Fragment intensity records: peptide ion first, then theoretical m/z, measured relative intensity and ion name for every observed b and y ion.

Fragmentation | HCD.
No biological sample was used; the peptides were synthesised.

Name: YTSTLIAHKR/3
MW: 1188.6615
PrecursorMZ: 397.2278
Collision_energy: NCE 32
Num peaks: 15
175.119 539 y1
220.640 60 y3^2+
256.159 100 y4^2+
265.118 100 b2
303.214 120 y2
312.701 180 y5^2+
369.243 150 y6^2+
419.767 170 y7^2+
440.273 320 y3
463.283 260 y8^2+
511.310 999 y4
513.806 100 y9^2+
624.394 799 y5
737.478 370 y6
838.526 170 y7

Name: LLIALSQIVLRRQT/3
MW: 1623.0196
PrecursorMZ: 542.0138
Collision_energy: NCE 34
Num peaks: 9
227.175 210 b2
340.259 20 b3
411.297 10 b4
507.314 20 y8^2+
550.830 120 y9^2+
607.372 220 y10^2+
642.891 629 y11^2+
699.433 999 y12^2+
755.975 140 y13^2+

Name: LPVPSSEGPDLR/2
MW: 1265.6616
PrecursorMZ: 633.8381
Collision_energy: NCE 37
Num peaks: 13
175.119 90 y1
211.144 649 b2
288.203 789 y2
310.213 70 b3
479.235 190 y9^2+
500.283 30 y4
557.304 220 y5
686.347 40 y6
773.379 140 y7
860.411 230 y8
957.464 999 y9
1056.532 120 y10
1153.585 30 y11

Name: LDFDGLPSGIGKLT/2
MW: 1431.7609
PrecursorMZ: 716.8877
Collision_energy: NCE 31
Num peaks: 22
120.066 50 y1
229.118 200 b2
233.150 60 y2
361.245 40 y3
376.187 40 b3
386.732 40 y8^2+
418.266 180 y4
491.214 80 b4
531.350 20 y5
548.235 170 b5
588.372 60 y6
602.832 10 y12^2+
661.319 120 b6
675.404 50 y7
772.456 999 y8
885.540 30 y9
902.425 20 b9
942.562 110 y10
1057.589 90 y11
1200.626 20 b12
1204.657 50 y12
1319.684 30 y13